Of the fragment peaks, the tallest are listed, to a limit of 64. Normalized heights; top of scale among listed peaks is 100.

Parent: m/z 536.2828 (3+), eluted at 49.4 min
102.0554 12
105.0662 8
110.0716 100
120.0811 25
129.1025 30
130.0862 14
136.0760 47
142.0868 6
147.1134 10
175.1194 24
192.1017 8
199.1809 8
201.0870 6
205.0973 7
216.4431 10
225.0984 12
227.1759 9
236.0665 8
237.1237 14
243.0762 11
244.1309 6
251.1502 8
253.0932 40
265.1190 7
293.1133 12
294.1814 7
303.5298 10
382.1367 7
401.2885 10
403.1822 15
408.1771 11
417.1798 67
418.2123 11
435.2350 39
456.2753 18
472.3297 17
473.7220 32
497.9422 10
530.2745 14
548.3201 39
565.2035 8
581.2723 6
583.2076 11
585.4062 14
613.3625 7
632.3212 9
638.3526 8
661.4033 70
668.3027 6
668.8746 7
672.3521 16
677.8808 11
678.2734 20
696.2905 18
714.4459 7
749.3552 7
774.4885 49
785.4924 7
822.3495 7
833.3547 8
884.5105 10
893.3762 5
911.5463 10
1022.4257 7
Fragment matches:
ion	m/z
y1	175.1194
y3	401.2885
y4	472.3297
y5	585.4062
y6	714.4459
y7	785.4924
b3^2	192.1017
b6	822.3495
b7	893.3762
b8	1022.4257
a1	102.0554
precursor-H2O^3	530.2745
imm(Y)	136.0760
Peptide: ERPM(+15.99)YEAEIALLR
Est. probability: 99%
Theoretical neutral mass: 1605.8185 Da
Bonds covered: 7 of 12
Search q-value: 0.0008
Protein: Probable endonuclease 4 (nfo, A0ABT6TKI4)

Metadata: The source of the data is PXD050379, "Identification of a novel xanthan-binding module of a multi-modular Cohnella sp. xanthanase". The sample was prepared from Cohnella sp. The sample: strain: 56 VKM B-36720; genome: JAZDQE000000000; material: culture supernatant (secretome); extract: in-gel tryptic digest. Digestion protease: trypsin. Acquired on Q Exactive HF with HCD.